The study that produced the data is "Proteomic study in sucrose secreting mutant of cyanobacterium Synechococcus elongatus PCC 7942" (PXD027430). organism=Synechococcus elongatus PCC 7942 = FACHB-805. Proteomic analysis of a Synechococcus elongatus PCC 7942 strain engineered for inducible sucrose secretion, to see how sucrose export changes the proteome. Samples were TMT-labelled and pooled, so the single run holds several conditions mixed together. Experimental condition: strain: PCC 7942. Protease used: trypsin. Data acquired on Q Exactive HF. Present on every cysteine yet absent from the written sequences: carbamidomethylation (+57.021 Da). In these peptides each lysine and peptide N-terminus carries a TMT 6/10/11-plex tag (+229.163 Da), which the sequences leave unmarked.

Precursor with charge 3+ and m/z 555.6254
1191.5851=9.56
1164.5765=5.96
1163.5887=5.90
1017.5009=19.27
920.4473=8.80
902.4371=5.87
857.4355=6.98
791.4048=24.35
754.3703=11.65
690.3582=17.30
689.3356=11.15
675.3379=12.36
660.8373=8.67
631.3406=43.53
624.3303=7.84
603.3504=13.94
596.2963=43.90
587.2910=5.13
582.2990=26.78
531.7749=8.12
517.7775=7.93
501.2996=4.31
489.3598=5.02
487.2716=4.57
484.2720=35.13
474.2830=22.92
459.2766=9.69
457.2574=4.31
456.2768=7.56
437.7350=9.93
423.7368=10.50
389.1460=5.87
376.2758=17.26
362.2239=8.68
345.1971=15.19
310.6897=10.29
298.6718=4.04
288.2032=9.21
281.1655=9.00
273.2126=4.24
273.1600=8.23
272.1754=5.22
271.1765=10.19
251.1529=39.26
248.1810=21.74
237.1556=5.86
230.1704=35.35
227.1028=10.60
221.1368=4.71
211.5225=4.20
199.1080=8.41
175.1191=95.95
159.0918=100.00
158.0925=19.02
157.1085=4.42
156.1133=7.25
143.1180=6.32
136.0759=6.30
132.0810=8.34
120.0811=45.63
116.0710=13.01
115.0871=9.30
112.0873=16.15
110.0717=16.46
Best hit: DRFPETSEWLR
Estimated confidence: 99%
PTMs: only the fixed ones; Monoisotopic mass: 1663.8521 Da; Share of listed intensity explained: 71%; Protein: DUF1350 domain-containing protein (Synpcc7942_1022, Q31PG7); Position in protein: 193-203; Observed mass: 1663.854 Da
Ion assignments:
112.0873  imm. R-NH3
120.0811  imm. F
157.1085  y1-H2O
158.0925  y1-NH3
159.0918  imm. W
175.1191  y1
199.1080  int PE-CO
227.1028  int PE
230.1704  cleaved tag
251.1529  b2++
271.1765  y2-NH3
288.2032  y2
345.1971  b1
437.7350  b5++
457.2574  y3-NH3
474.2830  y3
484.2720  b2-NH3
501.2996  b2
531.7749  b7++
587.2910  b8-H2O++
596.2963  b8++
631.3406  b3-NH3
660.8373  y10++
689.3356  b9++
690.3582  y5
791.4048  y6
857.4355  b5-NH3
902.4371  y7-H2O
920.4473  y7
1017.5009  y8
1163.5887  a8
1164.5765  y9
1191.5851  b8